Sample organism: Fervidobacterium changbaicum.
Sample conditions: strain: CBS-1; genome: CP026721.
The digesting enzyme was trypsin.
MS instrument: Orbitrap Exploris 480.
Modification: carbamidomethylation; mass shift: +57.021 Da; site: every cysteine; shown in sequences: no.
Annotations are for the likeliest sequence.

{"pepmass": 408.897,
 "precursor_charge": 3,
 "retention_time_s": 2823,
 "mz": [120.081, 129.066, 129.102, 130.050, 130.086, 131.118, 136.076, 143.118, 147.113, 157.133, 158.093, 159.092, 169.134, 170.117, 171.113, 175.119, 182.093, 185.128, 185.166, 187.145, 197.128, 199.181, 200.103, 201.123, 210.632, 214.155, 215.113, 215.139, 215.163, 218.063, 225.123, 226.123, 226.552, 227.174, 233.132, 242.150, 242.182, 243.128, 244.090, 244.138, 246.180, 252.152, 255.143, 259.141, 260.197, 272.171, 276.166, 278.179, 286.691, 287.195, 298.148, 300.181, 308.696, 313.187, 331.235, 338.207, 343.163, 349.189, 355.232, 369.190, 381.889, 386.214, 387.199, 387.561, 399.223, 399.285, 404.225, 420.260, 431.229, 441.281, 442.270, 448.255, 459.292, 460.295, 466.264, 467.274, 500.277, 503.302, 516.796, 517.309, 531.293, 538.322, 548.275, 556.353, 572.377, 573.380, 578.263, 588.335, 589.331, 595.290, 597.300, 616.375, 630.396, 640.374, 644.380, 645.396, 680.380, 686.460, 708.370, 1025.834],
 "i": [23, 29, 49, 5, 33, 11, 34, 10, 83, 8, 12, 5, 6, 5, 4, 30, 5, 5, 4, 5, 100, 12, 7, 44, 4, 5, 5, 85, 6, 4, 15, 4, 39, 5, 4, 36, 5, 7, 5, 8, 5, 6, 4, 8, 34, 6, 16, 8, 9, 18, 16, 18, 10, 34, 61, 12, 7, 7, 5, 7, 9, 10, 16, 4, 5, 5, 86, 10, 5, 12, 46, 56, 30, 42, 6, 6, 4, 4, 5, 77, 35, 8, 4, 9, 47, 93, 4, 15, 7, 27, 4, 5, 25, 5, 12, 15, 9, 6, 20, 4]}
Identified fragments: 175.119: y1 +R; 276.166: y2 +T; 404.225: y3 +Q; 517.309: y4 +L; 630.396: y5 +I; 349.189: b3 +KGY; 448.255: b4 +V; 595.290: b5 +M[Oxidation]; 298.148: b5^2; 708.370: b6 +I; 158.093: y1-17; 259.141: y2-17; 386.214: y3-18; 387.199: y3-17; 500.277: y4-17; 431.229: b4-17; 531.293: b5-64; 578.263: b5-17; 644.380: b6-64; 420.260: a4; 680.380: a6; 387.561: precursor-64^3; 355.232: int. ILQ; 136.076: Imm-Y
Proposed sequence: KGYVM[Oxidation]ILQTR [0.99]
Mods: oxidation on M5; Chemical formula: C54H93N15O15S; Intensity explained: 29%; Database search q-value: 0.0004; From protein: Probable glycine dehydrogenase (decarboxylating) subunit 1 (gcvPA, A0ABX5QQR5); Measured neutral mass: 1223.669 Da; Order taken from the database: K1-Y3